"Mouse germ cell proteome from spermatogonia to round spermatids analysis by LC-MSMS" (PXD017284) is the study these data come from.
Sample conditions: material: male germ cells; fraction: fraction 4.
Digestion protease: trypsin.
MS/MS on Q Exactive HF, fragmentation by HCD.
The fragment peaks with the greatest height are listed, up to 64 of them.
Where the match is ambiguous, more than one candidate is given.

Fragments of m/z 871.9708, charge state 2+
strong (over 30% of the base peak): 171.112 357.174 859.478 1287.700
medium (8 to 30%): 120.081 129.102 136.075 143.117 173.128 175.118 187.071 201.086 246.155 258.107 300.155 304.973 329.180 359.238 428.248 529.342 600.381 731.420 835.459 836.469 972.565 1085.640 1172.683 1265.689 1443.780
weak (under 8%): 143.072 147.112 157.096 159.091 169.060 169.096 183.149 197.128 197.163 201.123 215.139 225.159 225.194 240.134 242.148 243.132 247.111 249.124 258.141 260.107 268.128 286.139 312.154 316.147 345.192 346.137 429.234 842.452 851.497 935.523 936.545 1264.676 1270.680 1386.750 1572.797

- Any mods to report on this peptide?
  Yes. Reportable: deamidation on N6.

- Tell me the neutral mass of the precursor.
  1741.927 Da, i.e. (m/z − 1.00728) × 2.

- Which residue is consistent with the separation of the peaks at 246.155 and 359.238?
  The observed gap, 113.083, agrees with the residue mass of leucine or isoleucine (L/I), 113.084.

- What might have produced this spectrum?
  VAEGVN[Deamidated]SLLQMAGLLAR
Match confidence: near certain, 99%

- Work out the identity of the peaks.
  - 129.10: int GV-CO
- 143.12: a2+
- 157.10: int GV
- 169.06: int EG-H2O
- 171.11: b2+
- 173.13: int SL-CO
- 175.12: y1+
- 187.07: int EG
- 201.09: int AE
- 201.12: int SL
- 242.15: int LQ
- 246.16: y2+
- 258.11: int AEG
- 260.11: int QM
- 268.13: int EGV-H2O
- 286.14: int EGV
- 300.16: b3+
- 316.15: int N[Deamidated]SL
- 329.18: a4+
- 357.17: b4+
- 359.24: y3+
- 429.23: int N[Deamidated]SLL
- 529.34: y5+
- 600.38: y6+
- 731.42: y7+
- 842.45: y8-NH3+
- 859.48: y8+
- 972.57: y9+
- 1085.64: y10+
- 1172.68: y11+
- 1270.68: y12-NH3+
- 1287.70: y12+
- 1443.78: y14+

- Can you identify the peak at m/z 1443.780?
  m/z 1443.780 corresponds to y14+, i.e. the last 14 residues (GVNSLLQMAGLLAR), charge 1+.

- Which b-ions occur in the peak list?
  b2, b3 and b4.

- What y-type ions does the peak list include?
  y1, y2, y3, y5, y6, y7, y8, y9, y10, y11, y12 and y14.

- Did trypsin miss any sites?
  It has none.